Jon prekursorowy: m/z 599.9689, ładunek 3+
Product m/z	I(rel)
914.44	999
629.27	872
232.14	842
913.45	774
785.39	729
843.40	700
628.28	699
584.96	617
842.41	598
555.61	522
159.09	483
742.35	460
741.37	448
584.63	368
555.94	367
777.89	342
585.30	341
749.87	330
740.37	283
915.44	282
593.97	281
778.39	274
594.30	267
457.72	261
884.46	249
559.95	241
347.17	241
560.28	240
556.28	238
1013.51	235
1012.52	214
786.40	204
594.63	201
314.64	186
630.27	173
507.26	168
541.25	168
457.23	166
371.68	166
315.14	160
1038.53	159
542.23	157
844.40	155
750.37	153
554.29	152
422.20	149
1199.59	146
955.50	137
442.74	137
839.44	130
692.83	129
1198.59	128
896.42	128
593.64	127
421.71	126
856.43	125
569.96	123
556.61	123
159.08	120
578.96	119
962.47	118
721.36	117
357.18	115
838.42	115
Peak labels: 541.25 (y4); 1012.52 (y9); 1198.59 (y11); 843.40 (y15^2); 629.27 (b12^2); 584.96 (b11-18^2); 777.89 (b15-98^2); 357.18 (y3-17 or y6^2)
Plausible peptides:
- INKMLADELGTAS(ph)NIK: very likely
- INKMLADELGT(ph)ASNIK: long shot
The fragments leave the site open.
Cleavages seen: 4 of 15 | Precursor neutral mass: 1796.885 Da

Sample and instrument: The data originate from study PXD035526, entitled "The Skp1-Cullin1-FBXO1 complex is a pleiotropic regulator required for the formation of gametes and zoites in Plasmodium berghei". Sample: Plasmodium berghei anka. Sample details: strain: ANKA; extract: anti-HA co-immunoprecipitation. Fragment masses are of low resolution, good to about 0.5 m/z.